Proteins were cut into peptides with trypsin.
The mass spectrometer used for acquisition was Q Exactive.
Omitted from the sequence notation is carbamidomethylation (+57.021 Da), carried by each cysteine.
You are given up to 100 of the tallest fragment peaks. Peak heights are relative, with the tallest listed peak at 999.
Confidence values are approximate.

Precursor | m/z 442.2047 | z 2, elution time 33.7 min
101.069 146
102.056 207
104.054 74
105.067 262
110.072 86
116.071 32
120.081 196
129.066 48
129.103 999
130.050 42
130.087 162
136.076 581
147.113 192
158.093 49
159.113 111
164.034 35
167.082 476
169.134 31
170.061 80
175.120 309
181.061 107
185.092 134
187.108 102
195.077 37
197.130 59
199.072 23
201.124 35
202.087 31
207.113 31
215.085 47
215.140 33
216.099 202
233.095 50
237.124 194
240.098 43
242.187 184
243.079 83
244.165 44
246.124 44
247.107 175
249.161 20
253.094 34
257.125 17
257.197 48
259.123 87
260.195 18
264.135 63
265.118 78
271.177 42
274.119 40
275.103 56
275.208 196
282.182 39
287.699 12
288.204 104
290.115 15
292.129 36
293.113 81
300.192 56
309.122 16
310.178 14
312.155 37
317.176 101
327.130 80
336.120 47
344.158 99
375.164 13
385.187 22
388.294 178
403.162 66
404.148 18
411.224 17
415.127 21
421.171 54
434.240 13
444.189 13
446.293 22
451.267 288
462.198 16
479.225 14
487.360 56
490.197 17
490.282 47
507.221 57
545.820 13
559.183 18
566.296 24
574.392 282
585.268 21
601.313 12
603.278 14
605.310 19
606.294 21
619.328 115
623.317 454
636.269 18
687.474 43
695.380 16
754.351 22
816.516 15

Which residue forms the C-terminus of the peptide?
Residue: arginine (R).

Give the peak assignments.
175.120: y1+ +R | 288.204: y2+ +I | 451.267: y3+ +Y | 566.296: y4+ +D | 623.317: y5+ +G | 754.351: y6+ +M | 158.093: y1-NH3+ | 271.177: y2-NH3+ | 434.240: y3-NH3+ | 605.310: y5-H2O+ | 606.294: y5-NH3+ | 243.079: b2-H2O+ | 415.127: b4-H2O+ | 102.056: a1+ | 233.095: a2+ | 290.115: a3+ | 336.120: int(GDY) | 104.054: imm. M | 136.076: imm. Y

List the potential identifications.
EMGDYIR - 0.99
Probable second peptide in the scan: SQQYEISVLKK (3+, m/z 441.58): 147.113: y1+ | 216.099: b2+ | 275.208: y2+ | 344.158: b3+ | 388.294: y3+ | 487.360: y4+ | 507.221: b4+ | 574.392: y5+ | 636.269: b5+